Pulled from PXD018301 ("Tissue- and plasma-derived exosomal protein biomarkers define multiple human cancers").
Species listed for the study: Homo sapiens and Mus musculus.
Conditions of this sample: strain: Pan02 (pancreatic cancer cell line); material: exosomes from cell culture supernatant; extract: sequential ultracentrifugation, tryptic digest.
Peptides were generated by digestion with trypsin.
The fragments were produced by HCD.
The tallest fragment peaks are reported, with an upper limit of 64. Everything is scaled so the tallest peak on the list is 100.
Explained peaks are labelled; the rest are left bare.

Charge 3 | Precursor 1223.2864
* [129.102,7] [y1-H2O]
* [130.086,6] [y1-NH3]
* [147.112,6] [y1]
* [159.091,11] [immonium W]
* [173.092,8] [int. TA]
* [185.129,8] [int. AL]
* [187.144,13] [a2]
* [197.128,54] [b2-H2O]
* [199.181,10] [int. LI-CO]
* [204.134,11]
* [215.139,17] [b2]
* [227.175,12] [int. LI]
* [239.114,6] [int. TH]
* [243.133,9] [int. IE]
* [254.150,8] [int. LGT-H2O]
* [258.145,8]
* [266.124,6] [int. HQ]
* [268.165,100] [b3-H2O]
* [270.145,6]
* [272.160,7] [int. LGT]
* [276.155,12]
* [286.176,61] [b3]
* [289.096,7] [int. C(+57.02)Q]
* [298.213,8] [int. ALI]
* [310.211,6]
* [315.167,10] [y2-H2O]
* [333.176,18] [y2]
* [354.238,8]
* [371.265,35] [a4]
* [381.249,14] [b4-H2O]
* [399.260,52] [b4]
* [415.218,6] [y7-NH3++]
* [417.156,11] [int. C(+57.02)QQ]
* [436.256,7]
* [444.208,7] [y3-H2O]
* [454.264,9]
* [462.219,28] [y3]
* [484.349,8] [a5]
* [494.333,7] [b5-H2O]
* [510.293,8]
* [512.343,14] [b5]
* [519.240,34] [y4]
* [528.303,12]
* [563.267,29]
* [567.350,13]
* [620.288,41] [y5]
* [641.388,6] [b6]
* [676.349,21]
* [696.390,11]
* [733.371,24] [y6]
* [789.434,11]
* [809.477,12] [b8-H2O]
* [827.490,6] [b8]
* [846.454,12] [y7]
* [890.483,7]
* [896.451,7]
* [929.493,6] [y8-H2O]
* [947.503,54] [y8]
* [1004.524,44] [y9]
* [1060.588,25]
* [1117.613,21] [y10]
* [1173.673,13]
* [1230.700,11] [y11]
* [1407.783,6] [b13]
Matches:
1) LTALIESVLTTHQPTWDDC(+57.02)QQLLGTLLTGEE(+57.02)K 30%
2) LTALIESVLTTHQPTWDD(+57.02)C(+57.02)QQLLGTLLTGEEK 15%
3) LTALIESVLTTHQPTWD(+57.02)DC(+57.02)QQLLGTLLTGEEK 15%
4) LTALIESVLTTHQPTWDDC(+57.02)QQLLGTLLTGE(+57.02)EK 10%
5) anything else 30%
Same sequence; the site is what is uncertain.